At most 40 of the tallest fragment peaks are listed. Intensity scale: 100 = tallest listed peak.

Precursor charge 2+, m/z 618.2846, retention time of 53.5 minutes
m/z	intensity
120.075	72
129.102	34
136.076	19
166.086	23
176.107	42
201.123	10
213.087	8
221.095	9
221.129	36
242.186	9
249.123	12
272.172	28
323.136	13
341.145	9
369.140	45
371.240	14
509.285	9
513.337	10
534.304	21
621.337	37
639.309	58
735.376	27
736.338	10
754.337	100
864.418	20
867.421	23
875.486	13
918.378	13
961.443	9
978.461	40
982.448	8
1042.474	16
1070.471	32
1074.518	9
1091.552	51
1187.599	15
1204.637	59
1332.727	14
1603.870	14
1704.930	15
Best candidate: [Gln->pyro-Glu]-QAADIDTRSEF
Assignment confidence: very high, 99%
Runners-up: -
Modifications: cyclisation to pyroglutamate on the N-terminus; Formula: C52H78N14O21; Mass error: +6.5 ppm; Explained intensity: 31%; Backbone bonds with an ion: 5 of 10; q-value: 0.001; Precursor neutral mass: 1234.555 Da; Stretches of unproven order: Q1-A3, T7-E10
Explained peaks:
* 166.086 = y1
* 341.145 = a4
* 369.140 = b4
* 639.309 = y5
* 754.337 = y6
* 867.421 = y7
* 982.448 = y8
* 1042.474 = a10
* 1070.471 = b10

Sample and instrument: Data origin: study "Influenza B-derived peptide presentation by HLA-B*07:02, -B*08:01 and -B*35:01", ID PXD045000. Source species: Homo sapiens. Conditions of this sample: strain: C1R.B*35:01; material: B-lymphoblastoid cells; genotype: transfected with HLA-B*35:01; treatment: uninfected; extract: HLA class I peptides immunopurified with W6/32 antibody; fraction: pool 3. Note that the peptides were measured with no protease digestion. Measured on Q Exactive.